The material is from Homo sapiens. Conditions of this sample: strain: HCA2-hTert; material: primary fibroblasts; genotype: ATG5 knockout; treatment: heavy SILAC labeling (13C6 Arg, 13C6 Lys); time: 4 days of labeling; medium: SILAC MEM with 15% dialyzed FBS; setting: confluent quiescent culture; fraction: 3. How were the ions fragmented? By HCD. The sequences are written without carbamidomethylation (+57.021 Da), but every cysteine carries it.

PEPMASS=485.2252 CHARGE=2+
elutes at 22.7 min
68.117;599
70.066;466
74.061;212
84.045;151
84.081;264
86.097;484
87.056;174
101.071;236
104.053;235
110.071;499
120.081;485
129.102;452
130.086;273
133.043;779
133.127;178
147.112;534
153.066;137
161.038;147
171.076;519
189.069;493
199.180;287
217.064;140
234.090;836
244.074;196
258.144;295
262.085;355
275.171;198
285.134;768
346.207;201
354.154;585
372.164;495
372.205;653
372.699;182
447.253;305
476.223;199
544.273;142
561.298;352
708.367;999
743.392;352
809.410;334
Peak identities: 147.112 y1, 275.171 y2, 346.207 y3, 447.253 y4, 561.298 y5, 708.367 y6, 809.410 y7, 262.085 b2, 129.102 y1-H2O, 130.086 y1-NH3, 258.144 y2-NH3, 544.273 y5-NH3, 244.074 b2-H2O, 133.043 a1, 234.090 a2, 476.223 prec-H2O²⁺, 74.061 imm(T), 84.045 imm(Q-NH3), 84.081 imm(K-NH3), 87.056 imm(N), 101.071 imm(Q), 120.081 imm(F)
Suggested sequence: CTFNTAQK - 0.99
Formula: C40H64N12O14S
Calculated mass: 968.4386 Da
Matched intensity: 52%
Neutral mass: 968.436 Da